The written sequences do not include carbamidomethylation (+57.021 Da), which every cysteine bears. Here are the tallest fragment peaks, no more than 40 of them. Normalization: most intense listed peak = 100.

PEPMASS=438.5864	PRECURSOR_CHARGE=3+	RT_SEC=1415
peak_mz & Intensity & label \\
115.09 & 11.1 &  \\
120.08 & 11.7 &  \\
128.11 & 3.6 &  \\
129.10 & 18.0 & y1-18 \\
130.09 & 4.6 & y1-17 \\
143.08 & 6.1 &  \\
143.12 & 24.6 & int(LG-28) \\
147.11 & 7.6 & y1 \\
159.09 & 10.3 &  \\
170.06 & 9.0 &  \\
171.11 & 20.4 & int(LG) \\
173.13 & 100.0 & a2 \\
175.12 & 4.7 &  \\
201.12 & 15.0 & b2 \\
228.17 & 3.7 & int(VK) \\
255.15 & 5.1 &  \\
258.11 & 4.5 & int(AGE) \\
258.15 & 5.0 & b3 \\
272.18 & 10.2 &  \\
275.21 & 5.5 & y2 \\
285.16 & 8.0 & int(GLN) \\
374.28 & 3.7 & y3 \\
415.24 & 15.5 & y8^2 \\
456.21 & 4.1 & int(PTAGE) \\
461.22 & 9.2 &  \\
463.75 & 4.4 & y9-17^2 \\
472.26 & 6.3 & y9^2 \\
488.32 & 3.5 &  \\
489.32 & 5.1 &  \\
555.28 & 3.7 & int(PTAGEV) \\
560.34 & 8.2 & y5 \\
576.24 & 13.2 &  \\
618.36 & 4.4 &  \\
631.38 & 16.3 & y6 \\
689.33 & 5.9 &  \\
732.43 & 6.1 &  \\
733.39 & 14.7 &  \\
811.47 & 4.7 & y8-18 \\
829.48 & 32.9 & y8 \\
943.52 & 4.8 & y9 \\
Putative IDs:
* SLGLNPTAGEVKK [confident, 99%]
Modified residues: none
Calculated monoisotopic mass: 1312.7351 Da
Explained intensity: 71%
Protein: Myosin-2 essential light chain-like (LOC116297489, A0A6P8I212)
Location: 38-50
Measured neutral mass: 1312.737 Da

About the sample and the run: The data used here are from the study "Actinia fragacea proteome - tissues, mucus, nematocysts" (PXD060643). The sample under study is from Actinia fragacea. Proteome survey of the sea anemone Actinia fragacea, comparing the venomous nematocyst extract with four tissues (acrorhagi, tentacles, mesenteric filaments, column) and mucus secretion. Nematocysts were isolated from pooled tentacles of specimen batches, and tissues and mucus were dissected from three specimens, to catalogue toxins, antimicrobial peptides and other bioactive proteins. Sample details: extract: SDT buffer protein extract, trypsin digest. enzyme=trypsin. Note that the data were acquired on Q Exactive HF with HCD fragmentation.